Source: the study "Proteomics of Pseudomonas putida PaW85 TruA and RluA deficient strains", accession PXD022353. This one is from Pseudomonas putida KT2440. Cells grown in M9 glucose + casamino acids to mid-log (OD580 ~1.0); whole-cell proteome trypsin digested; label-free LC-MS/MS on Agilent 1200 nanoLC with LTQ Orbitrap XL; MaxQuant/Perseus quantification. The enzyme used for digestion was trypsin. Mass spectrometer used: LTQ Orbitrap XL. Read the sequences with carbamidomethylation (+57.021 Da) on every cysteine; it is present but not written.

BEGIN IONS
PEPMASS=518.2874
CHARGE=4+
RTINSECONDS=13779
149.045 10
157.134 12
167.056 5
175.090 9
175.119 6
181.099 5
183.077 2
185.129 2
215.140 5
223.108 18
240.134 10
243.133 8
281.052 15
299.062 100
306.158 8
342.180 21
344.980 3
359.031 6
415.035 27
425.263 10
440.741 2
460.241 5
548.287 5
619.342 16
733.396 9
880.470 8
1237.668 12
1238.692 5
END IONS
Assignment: MALELFKPFIFGKLEMR - 90%
PTMs: none | Calculated monoisotopic mass: 2069.1206 Da | Matched intensity: 22% | Species: Pseudomonas putida | Precursor neutral mass: 2069.120 Da | Order not shown by the fragments: M1-K7, P8-I10, G12-K13, L14-E15
Identified fragments: 619.342 is y10++, 1237.668 is y10, 175.090 is a2, 733.396 is y6, 306.158 is y2, 880.470 is y7, 175.119 is y1, 548.287 is y4, 440.741 is y7++